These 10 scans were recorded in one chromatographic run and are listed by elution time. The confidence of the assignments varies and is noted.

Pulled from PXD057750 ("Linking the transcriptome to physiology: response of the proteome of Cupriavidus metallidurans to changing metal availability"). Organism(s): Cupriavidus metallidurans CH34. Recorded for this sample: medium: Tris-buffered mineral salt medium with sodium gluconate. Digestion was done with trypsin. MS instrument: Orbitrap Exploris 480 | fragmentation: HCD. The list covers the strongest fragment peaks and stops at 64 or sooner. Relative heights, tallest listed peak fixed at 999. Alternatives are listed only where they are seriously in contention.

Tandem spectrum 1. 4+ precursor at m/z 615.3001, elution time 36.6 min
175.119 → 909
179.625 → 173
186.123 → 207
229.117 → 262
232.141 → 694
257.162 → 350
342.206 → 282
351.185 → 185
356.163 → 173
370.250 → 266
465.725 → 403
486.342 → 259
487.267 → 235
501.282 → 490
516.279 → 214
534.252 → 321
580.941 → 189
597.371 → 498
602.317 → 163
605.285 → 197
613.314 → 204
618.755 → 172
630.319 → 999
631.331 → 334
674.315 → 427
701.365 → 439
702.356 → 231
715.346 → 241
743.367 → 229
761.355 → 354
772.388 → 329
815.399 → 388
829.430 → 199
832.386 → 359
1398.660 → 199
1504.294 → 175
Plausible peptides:
- RTSGVEAQSGGFTIHPNTDRN[Deamidated]GR (confidence 90%)
Calculated mass: 2457.1745 Da
Matched peaks: 175.119 [y1], 232.141 [y2], 351.185 [b7++], 465.725 [y8++], 501.282 [b5], 534.252 [y9++], 630.319 [b6], 701.365 [b7], 743.367 [y13++], 815.399 [y15++], 829.430 [b8]

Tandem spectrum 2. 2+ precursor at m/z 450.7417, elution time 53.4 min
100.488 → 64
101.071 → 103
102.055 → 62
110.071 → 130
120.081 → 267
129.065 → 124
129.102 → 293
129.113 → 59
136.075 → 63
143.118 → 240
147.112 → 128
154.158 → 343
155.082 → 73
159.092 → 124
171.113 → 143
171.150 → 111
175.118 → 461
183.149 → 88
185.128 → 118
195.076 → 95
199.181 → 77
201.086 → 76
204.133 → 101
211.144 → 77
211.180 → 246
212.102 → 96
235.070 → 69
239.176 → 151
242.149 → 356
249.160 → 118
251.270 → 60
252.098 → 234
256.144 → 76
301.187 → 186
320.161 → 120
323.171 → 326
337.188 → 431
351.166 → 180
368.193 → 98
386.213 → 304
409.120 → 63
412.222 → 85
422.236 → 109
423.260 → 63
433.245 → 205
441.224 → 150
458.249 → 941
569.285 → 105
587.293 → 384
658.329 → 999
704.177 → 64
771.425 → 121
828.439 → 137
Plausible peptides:
- AGLAEPWR at M+1 (confidence 99%)
Calculated mass: 898.4661 Da
Matched peaks: 101.071 [a2], 102.055 [E immonium], 129.065 [b2], 129.113 [R immonium], 143.118 [int(GL-CO)], 159.092 [W immonium], 171.113 [int(GL)], 175.118 [y1], 185.128 [int(LA)], 201.086 [int(AE)], 242.149 [b3], 386.213 [y6++], 441.224 [y3-NH3], 458.249 [y3], 569.285 [y4-H2O], 587.293 [y4], 658.329 [y5], 771.425 [y6], 828.439 [y7]

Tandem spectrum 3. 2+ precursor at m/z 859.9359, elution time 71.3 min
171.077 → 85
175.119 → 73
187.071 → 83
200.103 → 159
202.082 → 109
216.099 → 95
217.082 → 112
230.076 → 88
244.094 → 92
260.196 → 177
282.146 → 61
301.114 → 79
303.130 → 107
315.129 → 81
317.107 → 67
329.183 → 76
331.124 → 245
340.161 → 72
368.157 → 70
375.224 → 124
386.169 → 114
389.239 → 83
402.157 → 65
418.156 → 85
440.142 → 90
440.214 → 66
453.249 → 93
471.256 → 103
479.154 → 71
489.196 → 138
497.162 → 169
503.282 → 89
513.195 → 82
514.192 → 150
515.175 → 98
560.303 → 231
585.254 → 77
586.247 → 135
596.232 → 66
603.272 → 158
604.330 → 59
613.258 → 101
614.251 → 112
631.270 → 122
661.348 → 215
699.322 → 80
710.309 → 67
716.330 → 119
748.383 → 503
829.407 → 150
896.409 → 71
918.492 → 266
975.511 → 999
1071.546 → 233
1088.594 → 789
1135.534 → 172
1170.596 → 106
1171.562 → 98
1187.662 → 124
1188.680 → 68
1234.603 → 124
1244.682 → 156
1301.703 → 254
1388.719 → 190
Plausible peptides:
- TN[Deamidated]NSGGVLGGISTGQDIK (confidence 65%)
- TNN[Deamidated]SGGVLGGISTGQDIK (confidence 25%)
The peaks do not settle the modification site.
Matched peaks (top candidate): 202.082 [int(NS)], 216.099 [int(QD-CO)], 217.082 [b2], 230.076 [int(N[Deamidated]N)], 244.094 [int(QD)], 260.196 [y2], 301.114 [int(GQD)], 303.130 [a3], 317.107 [int(N[Deamidated]NS)], 331.124 [b3], 375.224 [y3], 418.156 [b4], 503.282 [y4], 514.192 [b6-H2O], 515.175 [b6-NH3], 560.303 [y5], 603.272 [a7], 613.258 [b7-H2O], 631.270 [b7], 661.348 [y6], 748.383 [y7], 918.492 [y9], 975.511 [y10], 1088.594 [y11], 1187.662 [y12], 1244.682 [y13], 1301.703 [y14]

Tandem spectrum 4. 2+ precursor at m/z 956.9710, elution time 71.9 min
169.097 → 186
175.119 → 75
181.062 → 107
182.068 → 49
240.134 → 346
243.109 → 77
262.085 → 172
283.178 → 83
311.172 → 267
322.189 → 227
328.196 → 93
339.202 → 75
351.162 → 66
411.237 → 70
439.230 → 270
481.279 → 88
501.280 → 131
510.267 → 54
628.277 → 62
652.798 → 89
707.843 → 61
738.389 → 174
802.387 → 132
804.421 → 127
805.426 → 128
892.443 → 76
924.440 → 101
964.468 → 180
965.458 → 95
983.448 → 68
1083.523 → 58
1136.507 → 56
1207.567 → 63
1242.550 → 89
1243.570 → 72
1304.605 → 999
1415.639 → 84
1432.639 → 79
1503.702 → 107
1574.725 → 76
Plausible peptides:
- AVPAAAQPAGNC[Carbamidomethyl]PASLN[Deamidated]FR (confidence 60%)
- AVPAAAQPAGN[Deamidated]C[Carbamidomethyl]PASLNFR (confidence 35%)
The peaks do not settle the modification site.
Matched peaks (top candidate): 169.097 [int(PA)], 175.119 [y1], 240.134 [int(PAA)], 243.109 [int(AGN)], 311.172 [int(PAAA)], 322.189 [y2], 339.202 [b4], 439.230 [int(PAAAQ)], 481.279 [b6], 652.798 [y12++], 707.843 [y13-H2O++], 805.426 [y7], 965.458 [y8], 1136.507 [y10], 1207.567 [y11], 1304.605 [y12], 1415.639 [y13-NH3], 1432.639 [y13], 1503.702 [y14], 1574.725 [y15]

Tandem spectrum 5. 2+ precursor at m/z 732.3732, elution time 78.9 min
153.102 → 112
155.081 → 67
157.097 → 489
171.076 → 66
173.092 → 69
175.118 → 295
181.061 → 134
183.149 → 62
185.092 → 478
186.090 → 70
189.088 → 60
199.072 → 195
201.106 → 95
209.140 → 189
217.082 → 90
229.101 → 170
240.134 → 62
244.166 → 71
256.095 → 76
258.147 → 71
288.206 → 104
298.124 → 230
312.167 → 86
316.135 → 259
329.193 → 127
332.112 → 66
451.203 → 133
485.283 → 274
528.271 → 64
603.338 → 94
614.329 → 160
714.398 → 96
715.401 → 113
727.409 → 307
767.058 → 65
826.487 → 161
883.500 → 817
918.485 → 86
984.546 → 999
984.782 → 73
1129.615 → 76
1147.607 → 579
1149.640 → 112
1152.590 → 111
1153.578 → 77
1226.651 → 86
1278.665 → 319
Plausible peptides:
- SPMYTGVIEGVGPR at M+1 (confidence 99%)
Calculated mass: 1461.7286 Da
Matched peaks: 155.081 [int(GP)], 157.097 [a2], 175.118 [y1], 185.092 [b2], 201.106 [int(PM-CO)], 229.101 [int(PM)], 298.124 [b3-H2O], 312.167 [y3-NH3], 316.135 [b3], 329.193 [y3], 485.283 [y5], 614.329 [y6], 727.409 [y7], 826.487 [y8], 883.500 [y9], 984.546 [y10], 1147.607 [y11], 1278.665 [y12]

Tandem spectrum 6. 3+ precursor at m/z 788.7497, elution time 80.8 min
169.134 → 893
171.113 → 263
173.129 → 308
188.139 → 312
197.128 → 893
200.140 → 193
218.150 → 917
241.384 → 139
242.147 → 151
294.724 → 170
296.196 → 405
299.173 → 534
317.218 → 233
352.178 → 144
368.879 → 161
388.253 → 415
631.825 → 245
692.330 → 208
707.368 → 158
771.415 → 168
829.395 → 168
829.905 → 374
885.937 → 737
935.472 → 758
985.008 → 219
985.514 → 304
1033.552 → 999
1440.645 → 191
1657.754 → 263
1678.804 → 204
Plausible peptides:
- LGQPVVIEN[Deamidated]RPGAGGNIGMDAVAK (confidence 60%)
- LGQPVVIENRPGAGGN[Deamidated]IGMDAVAK (confidence 10%)
The peaks do not settle the modification site.
Matched peaks (top candidate): 169.134 [int(PV-CO)], 171.113 [b2], 197.128 [int(PV)], 200.140 [y2-H2O], 218.150 [y2], 296.196 [int(PVV)], 299.173 [b3], 317.218 [y3], 388.253 [y4], 707.368 [y15++], 829.395 [y17++], 885.937 [y18++], 935.472 [y19++], 985.008 [y20++], 985.514 [y20++ M+1], 1033.552 [y21++]

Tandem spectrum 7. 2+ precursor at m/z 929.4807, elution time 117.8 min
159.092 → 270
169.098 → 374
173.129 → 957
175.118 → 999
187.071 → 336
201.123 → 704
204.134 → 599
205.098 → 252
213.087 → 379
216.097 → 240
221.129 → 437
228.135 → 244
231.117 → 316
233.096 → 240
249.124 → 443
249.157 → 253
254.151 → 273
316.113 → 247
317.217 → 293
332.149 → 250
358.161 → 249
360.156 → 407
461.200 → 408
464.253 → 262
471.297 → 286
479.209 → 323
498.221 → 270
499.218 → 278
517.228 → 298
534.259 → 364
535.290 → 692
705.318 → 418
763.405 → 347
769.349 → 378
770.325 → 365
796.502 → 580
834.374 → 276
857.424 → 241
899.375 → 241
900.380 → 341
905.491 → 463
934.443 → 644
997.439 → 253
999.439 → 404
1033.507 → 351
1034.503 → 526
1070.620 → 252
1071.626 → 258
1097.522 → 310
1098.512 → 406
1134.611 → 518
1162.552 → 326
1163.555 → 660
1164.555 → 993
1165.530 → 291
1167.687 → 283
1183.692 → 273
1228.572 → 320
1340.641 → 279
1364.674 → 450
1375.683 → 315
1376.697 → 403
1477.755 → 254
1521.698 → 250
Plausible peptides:
- FTETMLSQTGLIAM[Oxidation]IGK at M+1 (confidence 90%)
Calculated mass: 1855.9424 Da
Matched peaks: 204.134 [y2], 221.129 [a2], 231.117 [b2-H2O], 249.124 [b2], 317.217 [y3], 360.156 [b3-H2O], 461.200 [b4-H2O], 464.253 [y4], 479.209 [b4], 535.290 [y5], 705.318 [b6-H2O], 1070.620 [y11-CH4SO], 1071.626 [y11-CH4SO M+1], 1134.611 [y11], 1375.683 [b13-H2O], 1376.697 [b13-H2O M+1]

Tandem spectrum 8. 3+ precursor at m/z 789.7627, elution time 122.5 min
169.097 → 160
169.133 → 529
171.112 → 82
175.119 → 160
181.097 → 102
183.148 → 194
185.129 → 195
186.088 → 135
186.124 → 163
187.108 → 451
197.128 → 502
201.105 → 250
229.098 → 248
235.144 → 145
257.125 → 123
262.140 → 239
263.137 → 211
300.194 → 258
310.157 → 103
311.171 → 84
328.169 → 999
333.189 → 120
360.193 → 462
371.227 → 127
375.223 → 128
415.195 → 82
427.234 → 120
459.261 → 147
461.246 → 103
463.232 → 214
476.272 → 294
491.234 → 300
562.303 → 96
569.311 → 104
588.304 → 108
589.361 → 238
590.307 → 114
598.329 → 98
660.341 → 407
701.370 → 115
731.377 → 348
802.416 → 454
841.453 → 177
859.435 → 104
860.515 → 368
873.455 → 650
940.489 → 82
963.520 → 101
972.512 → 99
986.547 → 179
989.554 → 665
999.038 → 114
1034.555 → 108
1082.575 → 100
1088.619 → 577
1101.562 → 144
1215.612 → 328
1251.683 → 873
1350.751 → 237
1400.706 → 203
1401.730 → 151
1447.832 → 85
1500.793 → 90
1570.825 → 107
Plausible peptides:
- SVIAANLQAVK[Carbamidomethyl]NDIAAAAQQASR (confidence 90%)
Calculated mass: 2366.2666 Da
Matched peaks: 169.097 [b2-H2O], 175.119 [y1], 187.108 [b2], 257.125 [int(AAN)], 300.194 [b3], 333.189 [y3], 371.227 [b4], 415.195 [int(K[Carbamidomethyl]ND)], 461.246 [y4], 660.341 [y6], 731.377 [y7], 802.416 [y8], 873.455 [y9], 963.520 [y18++], 986.547 [y10], 999.038 [y19++], 1034.555 [y20++], 1082.575 [y21-NH3++], 1101.562 [y11], 1215.612 [y12], 1400.706 [y13], 1570.825 [y15]

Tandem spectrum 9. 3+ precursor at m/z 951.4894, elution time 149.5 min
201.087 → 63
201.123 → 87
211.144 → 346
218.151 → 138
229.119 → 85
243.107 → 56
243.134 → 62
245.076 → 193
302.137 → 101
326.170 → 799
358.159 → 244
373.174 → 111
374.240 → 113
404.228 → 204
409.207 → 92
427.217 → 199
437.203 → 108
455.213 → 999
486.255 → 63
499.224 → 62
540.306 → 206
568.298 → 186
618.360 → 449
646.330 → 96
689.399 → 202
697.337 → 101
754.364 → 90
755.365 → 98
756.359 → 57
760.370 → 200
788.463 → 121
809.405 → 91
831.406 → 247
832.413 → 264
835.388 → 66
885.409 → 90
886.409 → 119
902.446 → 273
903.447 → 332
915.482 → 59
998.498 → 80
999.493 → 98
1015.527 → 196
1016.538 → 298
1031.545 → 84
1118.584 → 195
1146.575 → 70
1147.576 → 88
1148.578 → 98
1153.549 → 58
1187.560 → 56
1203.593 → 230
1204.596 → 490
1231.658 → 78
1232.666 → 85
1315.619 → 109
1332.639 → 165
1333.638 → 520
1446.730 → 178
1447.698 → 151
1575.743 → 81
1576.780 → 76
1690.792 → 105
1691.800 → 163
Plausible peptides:
- TAEALEYGMVGLNTGLISNEVAPFGGIK at M+1 (confidence 90%)
Calculated mass: 2850.4473 Da
Matched peaks: 302.137 [b3], 373.174 [b4], 374.240 [y4], 486.255 [b5], 618.360 [y6], 689.399 [y7], 788.463 [y8], 835.388 [b8], 1031.545 [y10], 1118.584 [y11], 1231.658 [y12], 1232.666 [y12 M+1], 1332.639 [b13-NH3], 1333.638 [b13-NH3 M+1]

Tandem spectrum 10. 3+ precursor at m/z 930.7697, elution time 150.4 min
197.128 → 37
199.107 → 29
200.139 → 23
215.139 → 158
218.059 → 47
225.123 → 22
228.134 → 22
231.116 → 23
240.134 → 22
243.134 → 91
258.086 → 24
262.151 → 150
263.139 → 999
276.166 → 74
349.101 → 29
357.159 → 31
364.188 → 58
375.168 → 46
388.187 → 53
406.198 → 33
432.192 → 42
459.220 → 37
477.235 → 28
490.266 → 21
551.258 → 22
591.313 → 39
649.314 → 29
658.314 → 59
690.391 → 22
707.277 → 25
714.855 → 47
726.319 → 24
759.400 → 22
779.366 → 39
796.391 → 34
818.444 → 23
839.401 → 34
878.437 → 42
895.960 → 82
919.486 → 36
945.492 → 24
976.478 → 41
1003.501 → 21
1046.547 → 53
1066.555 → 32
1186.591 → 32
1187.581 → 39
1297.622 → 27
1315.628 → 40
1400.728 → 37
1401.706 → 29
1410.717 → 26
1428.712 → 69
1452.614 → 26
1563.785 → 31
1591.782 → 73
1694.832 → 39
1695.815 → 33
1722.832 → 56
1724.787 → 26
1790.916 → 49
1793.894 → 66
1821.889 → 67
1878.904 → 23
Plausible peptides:
- ELYALDDRPNQLYMVGSMGC[Carbamidomethyl]LTPF (confidence 99%)
Calculated mass: 2789.2863 Da
Termini: one end was not made by the enzyme
Matched peaks: 199.107 [int(TP)], 215.139 [a2], 218.059 [int(GC[Carbamidomethyl])], 225.123 [b2-H2O], 231.116 [int(MV)], 243.134 [b2], 263.139 [y2], 349.101 [int(MGC[Carbamidomethyl])], 357.159 [int(C[Carbamidomethyl]LT-H2O)], 364.188 [y3], 375.168 [int(C[Carbamidomethyl]LT)], 388.187 [b3-H2O], 406.198 [b3], 432.192 [int(GC[Carbamidomethyl]LT)], 459.220 [b4-H2O], 477.235 [b4], 649.314 [b11-H2O++], 658.314 [b11++], 714.855 [b12++], 796.391 [b13++], 976.478 [b8], 1187.581 [b10], 1297.622 [b11-H2O], 1315.628 [b11], 1410.717 [b12-H2O], 1428.712 [b12], 1563.785 [a13], 1591.782 [b13], 1694.832 [a14], 1722.832 [b14], 1793.894 [a15], 1821.889 [b15], 1878.904 [b16]